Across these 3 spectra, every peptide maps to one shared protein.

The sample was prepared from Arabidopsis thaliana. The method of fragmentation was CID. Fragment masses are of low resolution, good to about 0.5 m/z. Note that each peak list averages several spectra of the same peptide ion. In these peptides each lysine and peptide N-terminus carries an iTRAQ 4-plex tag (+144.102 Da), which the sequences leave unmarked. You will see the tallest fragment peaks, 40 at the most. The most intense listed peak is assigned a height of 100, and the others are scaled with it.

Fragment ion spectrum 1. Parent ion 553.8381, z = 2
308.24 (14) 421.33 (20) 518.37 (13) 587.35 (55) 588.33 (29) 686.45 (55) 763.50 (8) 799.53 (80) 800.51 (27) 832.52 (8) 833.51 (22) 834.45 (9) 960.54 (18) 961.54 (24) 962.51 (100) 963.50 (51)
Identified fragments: 799.53 y7, 686.45 y6, 587.35 y5, 800.51 y7 13C, 833.51 b6, 421.33 b2, 308.24 b1, 834.45 b6 13C
Top hit: YLVLEAVR, near certain

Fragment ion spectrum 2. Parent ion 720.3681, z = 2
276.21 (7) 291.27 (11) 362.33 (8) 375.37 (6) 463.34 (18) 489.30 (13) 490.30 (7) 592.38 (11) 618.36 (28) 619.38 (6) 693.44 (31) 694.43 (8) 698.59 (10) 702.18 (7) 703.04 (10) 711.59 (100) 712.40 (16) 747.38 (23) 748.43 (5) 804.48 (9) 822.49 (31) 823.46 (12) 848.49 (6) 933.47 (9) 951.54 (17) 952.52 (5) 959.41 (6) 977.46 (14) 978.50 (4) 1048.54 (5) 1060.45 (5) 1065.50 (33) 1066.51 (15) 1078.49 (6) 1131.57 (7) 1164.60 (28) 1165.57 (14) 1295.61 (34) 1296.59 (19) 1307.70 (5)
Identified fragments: 711.59 prec-H2O^2, 1065.50 y8, 693.44 y5, 822.49 y6, 1164.60 y9, 618.36 b4, 747.38 b5, 463.34 y3, 951.54 y7, 1066.51 y8 13C, 1165.57 y9 13C, 977.46 b7, 489.30 b3, 823.46 y6 13C, 291.27 y1, 592.38 y4, 804.48 y6-H2O, 933.47 y7-H2O, 694.43 y5 13C, 362.33 y2, 1131.57 b9-H2O, 276.21 b1, 619.38 b4 13C, 848.49 b6, 959.41 b7-H2O, 375.37 b2, 1078.49 b8, 748.43 b5 13C, 1060.45 b8-H2O, 952.52 y7 13C, 1048.54 y8-NH3, 978.50 b7 13C
Top hit: MVNEETETAK, near certain

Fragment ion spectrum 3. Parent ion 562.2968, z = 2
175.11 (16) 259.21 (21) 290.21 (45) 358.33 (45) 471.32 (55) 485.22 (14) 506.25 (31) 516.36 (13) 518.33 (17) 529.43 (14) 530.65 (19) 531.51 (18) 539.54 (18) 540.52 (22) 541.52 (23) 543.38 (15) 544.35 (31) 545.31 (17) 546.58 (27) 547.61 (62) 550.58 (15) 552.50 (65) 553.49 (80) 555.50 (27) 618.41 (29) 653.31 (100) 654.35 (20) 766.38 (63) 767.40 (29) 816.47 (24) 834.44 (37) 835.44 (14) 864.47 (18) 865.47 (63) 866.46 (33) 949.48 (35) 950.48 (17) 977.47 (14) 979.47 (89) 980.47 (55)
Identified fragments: 653.31 y5, 553.49 prec-H2O^2, 865.47 y7, 766.38 y6, 471.32 b3, 358.33 b2, 290.21 y2, 834.44 b6, 949.48 b7, 866.46 y7 13C, 506.25 y4, 618.41 b4, 767.40 y6 13C, 816.47 b6-H2O, 259.21 b1, 654.35 y5 13C, 950.48 b7 13C, 175.11 y1, 835.44 b6 13C
Top hit: NVIFSEDR, near certain

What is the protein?
Magnesium-chelatase subunit ChlD, chloroplastic (CHLD, Q9SJE1).

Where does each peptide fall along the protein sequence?
MVNEETETAK (315-324), YLVLEAVR (346-353), NVIFSEDR (489-496).

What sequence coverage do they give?
Residue count: 26 covered of 760 total (3%).